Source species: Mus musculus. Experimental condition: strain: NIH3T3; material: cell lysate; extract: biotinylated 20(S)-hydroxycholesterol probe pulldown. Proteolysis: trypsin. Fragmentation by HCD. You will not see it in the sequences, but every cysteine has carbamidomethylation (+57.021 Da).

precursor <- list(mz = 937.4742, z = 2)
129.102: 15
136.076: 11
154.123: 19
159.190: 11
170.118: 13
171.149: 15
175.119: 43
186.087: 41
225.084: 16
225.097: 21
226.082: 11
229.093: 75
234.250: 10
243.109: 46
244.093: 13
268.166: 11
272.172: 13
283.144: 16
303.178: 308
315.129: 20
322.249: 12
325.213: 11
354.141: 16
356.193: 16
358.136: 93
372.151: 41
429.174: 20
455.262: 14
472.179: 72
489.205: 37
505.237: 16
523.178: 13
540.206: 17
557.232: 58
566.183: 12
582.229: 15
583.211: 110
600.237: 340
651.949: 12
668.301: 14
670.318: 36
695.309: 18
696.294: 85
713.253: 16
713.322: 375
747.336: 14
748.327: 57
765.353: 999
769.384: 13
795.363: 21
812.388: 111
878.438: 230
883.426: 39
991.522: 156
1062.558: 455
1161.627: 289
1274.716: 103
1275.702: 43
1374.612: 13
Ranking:
1. [Carbamyl]-GQENQLVALIPYSDQR: likely, 80%
Precursor neutral mass: 1872.934 Da
Fragment assignments:
765.353 y6
1062.558 y9
713.322 b6
600.237 b5
303.178 y2
1161.627 y10
878.438 y7
991.522 y8
812.388 b7
583.211 b5-NH3
1274.716 y11
358.136 b3
696.294 b6-NH3
229.093 b2
472.179 b4
748.327 y6-NH3
243.109 NQ internal
175.119 y1
372.151 QEN internal
883.426 b8
795.363 b7-NH3
695.309 b6-H2O
505.237 y4
354.141 QEN-H2O internal
356.193 NQL internal
582.229 b5-H2O
747.336 y6-H2O
668.301 y5
455.262 NQLV internal
244.093 EN internal
136.076 imm(Y)
226.082 EN-H2O internal